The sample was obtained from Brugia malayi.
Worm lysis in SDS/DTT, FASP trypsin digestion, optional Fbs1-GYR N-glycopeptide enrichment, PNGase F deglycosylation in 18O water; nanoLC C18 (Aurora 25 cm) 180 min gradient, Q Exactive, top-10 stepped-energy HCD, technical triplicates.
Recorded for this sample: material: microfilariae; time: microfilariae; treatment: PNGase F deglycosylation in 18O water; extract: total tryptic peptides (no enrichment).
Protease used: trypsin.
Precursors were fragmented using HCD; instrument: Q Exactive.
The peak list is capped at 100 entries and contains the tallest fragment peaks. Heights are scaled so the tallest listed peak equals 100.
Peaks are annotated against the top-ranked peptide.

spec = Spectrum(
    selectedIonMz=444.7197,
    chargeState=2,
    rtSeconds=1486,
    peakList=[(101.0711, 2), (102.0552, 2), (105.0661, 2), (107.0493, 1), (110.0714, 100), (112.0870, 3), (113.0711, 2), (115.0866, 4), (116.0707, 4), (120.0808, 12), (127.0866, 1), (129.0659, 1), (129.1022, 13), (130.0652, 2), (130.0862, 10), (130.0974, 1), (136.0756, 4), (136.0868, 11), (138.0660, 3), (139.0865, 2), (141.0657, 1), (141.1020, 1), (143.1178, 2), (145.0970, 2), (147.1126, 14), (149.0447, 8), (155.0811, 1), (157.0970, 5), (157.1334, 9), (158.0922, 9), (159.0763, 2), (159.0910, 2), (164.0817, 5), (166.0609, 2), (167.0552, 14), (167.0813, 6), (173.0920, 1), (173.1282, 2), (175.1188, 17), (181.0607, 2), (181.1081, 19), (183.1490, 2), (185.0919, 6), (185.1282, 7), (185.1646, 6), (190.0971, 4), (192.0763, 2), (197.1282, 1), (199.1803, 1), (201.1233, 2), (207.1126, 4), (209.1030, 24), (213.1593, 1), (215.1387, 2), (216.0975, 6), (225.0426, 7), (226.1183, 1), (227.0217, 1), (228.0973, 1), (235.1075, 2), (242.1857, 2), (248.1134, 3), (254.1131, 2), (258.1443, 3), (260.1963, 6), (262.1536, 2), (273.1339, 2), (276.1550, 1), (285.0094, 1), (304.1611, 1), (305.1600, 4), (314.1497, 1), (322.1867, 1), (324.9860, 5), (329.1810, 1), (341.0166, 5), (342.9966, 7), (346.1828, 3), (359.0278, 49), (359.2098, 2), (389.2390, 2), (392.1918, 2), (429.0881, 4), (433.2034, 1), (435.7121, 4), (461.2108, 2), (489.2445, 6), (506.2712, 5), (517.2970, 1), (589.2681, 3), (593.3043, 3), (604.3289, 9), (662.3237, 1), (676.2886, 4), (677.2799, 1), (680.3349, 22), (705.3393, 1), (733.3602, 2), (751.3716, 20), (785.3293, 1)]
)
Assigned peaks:
175.1188 y1+
322.1867 y2+
506.2712 y4+
593.3043 y5+
680.3349 y6+
751.3716 y7+
209.1030 b2+
158.0922 y1-NH3+
305.1600 y2-NH3+
392.1918 y3-NH3+
489.2445 y4-NH3+
662.3237 y6-H2O+
733.3602 y7-H2O+
181.1081 a2+
435.7121 precursor-H2O++
141.0657 int AS-H2O
157.0970 int SP-CO
159.0763 int AS
167.0813 int SP-H2O
185.0919 int SP
207.1126 int SF-CO
235.1075 int SF
110.0714 imm. H
112.0870 imm. R-NH3
120.0808 imm. F
Proposed peptides:
- HASSPSFR - secure
Modifications: none
Precursor mass error: -0.1 ppm
Bond coverage: 6 of 7
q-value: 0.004
Observed mass: 887.425 Da